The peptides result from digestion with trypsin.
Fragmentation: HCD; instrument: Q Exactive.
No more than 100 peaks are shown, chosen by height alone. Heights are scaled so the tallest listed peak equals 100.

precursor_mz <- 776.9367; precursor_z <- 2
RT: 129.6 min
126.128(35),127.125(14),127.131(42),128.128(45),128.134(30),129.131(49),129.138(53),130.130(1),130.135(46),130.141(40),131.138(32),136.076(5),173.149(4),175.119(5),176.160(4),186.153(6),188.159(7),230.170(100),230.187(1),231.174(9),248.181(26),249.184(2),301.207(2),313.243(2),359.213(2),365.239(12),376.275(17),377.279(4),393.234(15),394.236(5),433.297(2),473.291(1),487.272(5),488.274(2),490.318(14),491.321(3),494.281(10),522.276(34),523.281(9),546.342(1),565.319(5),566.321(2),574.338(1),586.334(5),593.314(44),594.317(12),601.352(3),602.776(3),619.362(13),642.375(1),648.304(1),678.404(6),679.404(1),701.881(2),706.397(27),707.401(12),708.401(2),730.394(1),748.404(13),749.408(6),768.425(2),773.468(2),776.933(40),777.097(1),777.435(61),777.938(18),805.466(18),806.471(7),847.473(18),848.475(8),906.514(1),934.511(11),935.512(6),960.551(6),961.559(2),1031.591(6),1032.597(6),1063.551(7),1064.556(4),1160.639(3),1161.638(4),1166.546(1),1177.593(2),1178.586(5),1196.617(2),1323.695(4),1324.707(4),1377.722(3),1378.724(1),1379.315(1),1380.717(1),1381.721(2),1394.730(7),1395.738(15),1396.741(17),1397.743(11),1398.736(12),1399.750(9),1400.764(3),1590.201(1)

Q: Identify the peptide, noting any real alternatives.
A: [TMT6plex]-YEAIVEENK[TMT6plex]
Chance of being right: 99%

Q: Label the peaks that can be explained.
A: 126.128 is tag reporter, 127.125 is tag reporter, 127.131 is tag reporter, 128.128 is tag reporter, 128.134 is tag reporter, 129.131 is tag reporter, 129.138 is tag reporter, 130.130 is tag reporter, 130.135 is tag reporter, 130.141 is tag reporter, 131.138 is tag reporter, 136.076 is immonium Y, 230.170 is intact tag, 231.174 is intact tag 13C, 365.239 is a_1, 376.275 is y_1, 377.279 is y_1 13C, 393.234 is b_1, 394.236 is b_1 13C, 473.291 is y_2-NH3, 490.318 is y_2, 491.321 is y_2 13C, 494.281 is a_2, 522.276 is b_2, 523.281 is b_2 13C, 565.319 is a_3, 566.321 is a_3 13C, 593.314 is b_3, 594.317 is b_3 13C, 601.352 is y_3-H2O, 619.362 is y_3, 678.404 is a_4, 679.404 is a_4 13C, 706.397 is b_4, 707.401 is b_4 13C, 708.401 is b_4 13C2, 730.394 is y_4-H2O, 748.404 is y_4, 749.408 is y_4 13C, 768.425 is parent-NH3^2+, 776.933 is parent^2+, 777.435 is parent^2+ 13C, 777.938 is parent^2+ 13C2, 805.466 is b_5, 806.471 is b_5 13C, 847.473 is y_5, 848.475 is y_5 13C, 906.514 is a_6, 934.511 is b_6, 935.512 is b_6 13C, 960.551 is y_6, 961.559 is y_6 13C, 1031.591 is y_7, 1032.597 is y_7 13C, 1063.551 is b_7, 1064.556 is b_7 13C, 1160.639 is y_8, 1161.638 is y_8 13C, 1177.593 is b_8

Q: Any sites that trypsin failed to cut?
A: The peptide contains none.

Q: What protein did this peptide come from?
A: c-Myc-binding protein (MYCBP, Q99417), residues 76 to 84.

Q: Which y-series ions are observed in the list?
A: y1, y2, y3, y4, y5, y6, y7 and y8.